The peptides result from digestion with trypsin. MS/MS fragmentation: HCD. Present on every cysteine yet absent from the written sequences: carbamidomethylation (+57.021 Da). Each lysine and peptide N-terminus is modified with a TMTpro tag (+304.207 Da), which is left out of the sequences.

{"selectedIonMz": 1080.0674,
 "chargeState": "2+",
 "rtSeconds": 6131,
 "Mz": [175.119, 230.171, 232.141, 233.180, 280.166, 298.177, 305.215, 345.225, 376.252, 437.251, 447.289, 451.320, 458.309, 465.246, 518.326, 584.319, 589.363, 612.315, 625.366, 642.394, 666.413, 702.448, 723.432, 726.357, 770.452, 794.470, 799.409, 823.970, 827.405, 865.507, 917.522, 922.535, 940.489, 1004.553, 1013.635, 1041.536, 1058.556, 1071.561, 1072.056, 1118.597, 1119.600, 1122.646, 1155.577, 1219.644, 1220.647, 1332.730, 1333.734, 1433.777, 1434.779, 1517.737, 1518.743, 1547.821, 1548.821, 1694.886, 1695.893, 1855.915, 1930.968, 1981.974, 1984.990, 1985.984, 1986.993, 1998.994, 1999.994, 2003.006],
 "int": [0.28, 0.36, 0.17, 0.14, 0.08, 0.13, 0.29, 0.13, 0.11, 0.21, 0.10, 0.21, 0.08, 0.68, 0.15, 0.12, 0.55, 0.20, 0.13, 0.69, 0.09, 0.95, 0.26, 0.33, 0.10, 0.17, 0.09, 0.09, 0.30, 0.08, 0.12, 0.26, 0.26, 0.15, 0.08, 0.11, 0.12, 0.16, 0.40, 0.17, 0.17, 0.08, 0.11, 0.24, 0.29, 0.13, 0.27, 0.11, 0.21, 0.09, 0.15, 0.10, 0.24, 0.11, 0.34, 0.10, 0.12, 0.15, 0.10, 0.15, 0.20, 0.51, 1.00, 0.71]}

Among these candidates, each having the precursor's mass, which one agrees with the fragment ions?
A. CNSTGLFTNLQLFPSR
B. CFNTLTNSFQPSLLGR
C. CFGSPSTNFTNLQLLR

Option B. The counts of b and y ions that match are 4 for A, 22 for B and 6 for C.

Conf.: confident, 99%
Identified fragments:
175.119 → y1
232.141 → y2
345.225 → y3
458.309 → y4
642.394 → y6
770.452 → y7
917.522 → y8
1004.553 → y9
1118.597 → y10
1219.644 → y11
1332.730 → y12
1433.777 → y13
1547.821 → y14
1694.886 → y15
465.246 → b1
612.315 → b2
726.357 → b3
827.405 → b4
940.489 → b5
1041.536 → b6
1155.577 → b7
1517.737 → b10
625.366 → y6-NH3
437.251 → a1
584.319 → a2
799.409 → a4
1071.561 → parent-NH3(2+)
280.166 → internal-PSL-H2O
298.177 → internal-PSL
305.215 → tag ion
1072.056 → parent-NH3(2+) 13C
1119.600 → y10 13C
1220.647 → y11 13C
1518.743 → b10 13C